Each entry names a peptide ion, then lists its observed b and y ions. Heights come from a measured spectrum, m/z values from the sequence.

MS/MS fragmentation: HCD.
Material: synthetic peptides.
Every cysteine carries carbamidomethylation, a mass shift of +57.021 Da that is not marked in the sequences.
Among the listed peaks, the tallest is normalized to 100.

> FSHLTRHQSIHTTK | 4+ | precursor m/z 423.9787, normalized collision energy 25
<pre>
Mz:147.113, i:15, id:y1
Mz:235.108, i:15, id:b2
Mz:243.637, i:9, id:y4^2
Mz:248.160, i:6, id:y2
Mz:349.208, i:18, id:y3
Mz:365.521, i:3, id:b9^3
Mz:372.167, i:6, id:b3
Mz:403.555, i:9, id:y10^3
Mz:440.233, i:6, id:b7^2
Mz:441.249, i:26, id:y11^3
Mz:448.902, i:6, id:b11^3
Mz:476.254, i:3, id:y8^2
Mz:482.585, i:3, id:b12^3
Mz:486.267, i:15, id:y4
Mz:486.936, i:100, id:y12^3
Mz:504.262, i:9, id:b8^2
Mz:515.946, i:97, id:y13^3
Mz:547.778, i:15, id:b9^2
Mz:604.320, i:9, id:b10^2
Mz:604.828, i:15, id:y10^2
Mz:661.370, i:24, id:y11^2
Mz:672.850, i:3, id:b11^2
</pre>

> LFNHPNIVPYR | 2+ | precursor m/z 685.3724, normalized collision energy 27
<pre>
Mz:435.235, i:21, id:y3
Mz:498.275, i:21, id:y8^2
Mz:512.262, i:21, id:b4
Mz:534.303, i:5, id:y4
Mz:555.296, i:26, id:y9^2
Mz:628.830, i:11, id:y10^2
Mz:858.483, i:100, id:y7
Mz:935.510, i:16, id:b8
Mz:995.542, i:5, id:y8
Mz:1109.585, i:5, id:y9
</pre>

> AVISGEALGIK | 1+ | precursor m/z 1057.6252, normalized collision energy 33
<pre>
Mz:147.113, i:24, id:y1
Mz:171.113, i:21, id:b2
Mz:260.197, i:10, id:y2
Mz:284.197, i:22, id:b3
Mz:317.218, i:63, id:y3
Mz:371.229, i:13, id:b4
Mz:428.250, i:6, id:b5
Mz:430.302, i:77, id:y4
Mz:501.340, i:69, id:y5
Mz:557.293, i:54, id:b6
Mz:628.330, i:100, id:b7
Mz:630.382, i:15, id:y6
Mz:687.404, i:33, id:y7
Mz:741.414, i:22, id:b8
Mz:774.436, i:62, id:y8
Mz:798.436, i:38, id:b9
Mz:887.520, i:30, id:y9
Mz:911.520, i:6, id:b10
</pre>

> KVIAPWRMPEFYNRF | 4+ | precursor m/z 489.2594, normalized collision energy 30
<pre>
Mz:166.086, i:34, id:y1
Mz:228.171, i:6, id:b2
Mz:284.513, i:5, id:b7^3
Mz:300.150, i:14, id:y4^2
Mz:322.187, i:5, id:y2
Mz:328.193, i:4, id:b8^3
Mz:341.255, i:15, id:b3
Mz:373.685, i:8, id:y5^2
Mz:412.292, i:25, id:b4
Mz:426.266, i:27, id:b7^2
Mz:436.230, i:77, id:y3
Mz:438.206, i:3, id:y6^2
Mz:491.786, i:38, id:b8^2
Mz:509.345, i:4, id:b5
Mz:514.915, i:6, id:y11^3
Mz:540.313, i:5, id:b9^2
Mz:599.294, i:100, id:y4
Mz:604.834, i:77, id:b10^2
Mz:630.303, i:7, id:y9^2
Mz:678.368, i:23, id:b11^2
Mz:723.343, i:12, id:y10^2
Mz:746.362, i:38, id:y5
Mz:771.869, i:11, id:y11^2
Mz:807.388, i:2, id:y12^2
Mz:875.405, i:3, id:y6
</pre>